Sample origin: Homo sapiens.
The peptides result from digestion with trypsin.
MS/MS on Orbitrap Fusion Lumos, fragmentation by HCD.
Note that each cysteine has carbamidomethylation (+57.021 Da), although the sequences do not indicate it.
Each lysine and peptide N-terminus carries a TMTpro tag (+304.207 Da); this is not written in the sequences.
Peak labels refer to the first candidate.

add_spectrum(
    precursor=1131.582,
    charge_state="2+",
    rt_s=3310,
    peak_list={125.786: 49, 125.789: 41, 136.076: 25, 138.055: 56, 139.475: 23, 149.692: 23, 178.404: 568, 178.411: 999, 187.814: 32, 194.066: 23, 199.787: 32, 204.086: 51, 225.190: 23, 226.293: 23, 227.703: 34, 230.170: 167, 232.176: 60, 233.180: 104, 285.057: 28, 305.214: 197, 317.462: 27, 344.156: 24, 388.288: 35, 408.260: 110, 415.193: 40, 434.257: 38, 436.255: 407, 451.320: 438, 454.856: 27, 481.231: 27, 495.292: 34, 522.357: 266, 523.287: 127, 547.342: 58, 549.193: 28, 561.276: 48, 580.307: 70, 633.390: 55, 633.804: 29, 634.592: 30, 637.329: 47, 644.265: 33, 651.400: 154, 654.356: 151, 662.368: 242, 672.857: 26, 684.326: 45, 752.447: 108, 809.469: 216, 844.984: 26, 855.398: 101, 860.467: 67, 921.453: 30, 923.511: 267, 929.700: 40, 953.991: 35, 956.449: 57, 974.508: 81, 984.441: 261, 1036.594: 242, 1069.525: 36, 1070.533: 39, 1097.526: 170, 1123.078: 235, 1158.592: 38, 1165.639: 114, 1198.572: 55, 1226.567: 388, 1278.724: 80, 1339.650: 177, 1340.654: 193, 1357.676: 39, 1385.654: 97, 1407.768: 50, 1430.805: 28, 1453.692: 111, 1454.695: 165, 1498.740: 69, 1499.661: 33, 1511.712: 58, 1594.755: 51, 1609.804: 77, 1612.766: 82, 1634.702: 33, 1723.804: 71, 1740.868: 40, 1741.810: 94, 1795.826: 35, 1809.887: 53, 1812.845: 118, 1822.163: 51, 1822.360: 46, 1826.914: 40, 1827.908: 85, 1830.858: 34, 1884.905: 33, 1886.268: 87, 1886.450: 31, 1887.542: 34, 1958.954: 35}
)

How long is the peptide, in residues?
Length: 15 residues.

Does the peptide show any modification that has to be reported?
Yes, the peptide carries dioxidation on W5.

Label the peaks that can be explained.
- y1, 451.320
- y2, 522.357
- y3, 651.400
- y4, 752.447
- y5, 809.469
- y6, 923.511
- y7, 1036.594
- y8, 1165.639
- y9, 1278.724
- y10, 1407.768
- y14, 1826.914
- b1, 436.255
- b2, 523.287
- b3, 580.307
- b4, 637.329
- b5, 855.398
- b6, 984.441
- b7, 1097.526
- b8, 1226.567
- b9, 1339.650
- b10, 1453.692
- y3-18, 633.390
- y14-17, 1809.887
- a1, 408.260
- a2, 495.292
- a6, 956.449
- a7, 1069.525
- a8, 1198.572
- precursor-17(2+), 1123.078
- tag ion, 305.214
- a7 iso1, 1070.533
- b9 iso1, 1340.654
- b10 iso1, 1454.695
- y14 iso1, 1827.908

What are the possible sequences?
MSGGW(+31.99)ELELNGTEAK
Probability: 90%

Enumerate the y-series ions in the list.
y1, y2, y3, y4, y5, y6, y7, y8, y9, y10 and y14.

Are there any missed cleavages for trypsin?
None.

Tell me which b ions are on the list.
b1, b2, b3, b4, b5, b6, b7, b8, b9 and b10.

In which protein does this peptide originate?
Complement component 1 Q subcomponent-binding protein, mitochondrial (C1QBP, Q07021), residues 105 to 119.